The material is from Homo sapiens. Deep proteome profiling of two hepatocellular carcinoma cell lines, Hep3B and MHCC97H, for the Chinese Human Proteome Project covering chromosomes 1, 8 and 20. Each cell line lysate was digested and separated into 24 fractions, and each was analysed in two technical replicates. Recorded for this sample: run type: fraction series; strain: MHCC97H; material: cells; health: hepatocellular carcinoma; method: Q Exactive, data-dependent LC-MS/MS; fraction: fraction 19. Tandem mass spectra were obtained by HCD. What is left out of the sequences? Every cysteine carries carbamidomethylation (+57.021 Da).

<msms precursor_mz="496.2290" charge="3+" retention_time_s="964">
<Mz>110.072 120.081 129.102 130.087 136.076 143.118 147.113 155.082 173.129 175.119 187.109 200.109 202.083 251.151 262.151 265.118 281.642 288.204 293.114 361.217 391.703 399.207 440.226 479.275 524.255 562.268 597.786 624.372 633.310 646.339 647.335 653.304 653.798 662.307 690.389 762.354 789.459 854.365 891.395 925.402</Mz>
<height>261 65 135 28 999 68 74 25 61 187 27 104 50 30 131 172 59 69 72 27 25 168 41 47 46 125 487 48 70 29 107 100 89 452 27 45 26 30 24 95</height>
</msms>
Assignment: YEFREEAYHSR
Match probability: 99%
Other contenders: none in contention
Modified residues: none; Elemental formula: C66H91N19O21; Precursor mass error: +1.0 ppm; Matched intensity: 80%; Cleavages seen: 10 of 10; Protein match: Heterogeneous nuclear ribonucleoprotein U-like protein 2 (HNRNPUL2, Q1KMD3); Location: 215-225
Interpreted peaks: 136.076 = imm. Y, 597.786 = y9++, 662.307 = y10++, 110.072 = imm. H, 175.119 = y1, 265.118 = a2, 399.207 = y3, 262.151 = y2, 562.268 = y4, 200.109 = y3++, 653.304 = y10-H2O++, 925.402 = b7, 653.798 = y10-NH3++, 293.114 = b2, 633.310 = y5, 120.081 = imm. F, 281.642 = y4++, 524.255 = y8++, 762.354 = y6, 854.365 = b6, 891.395 = y7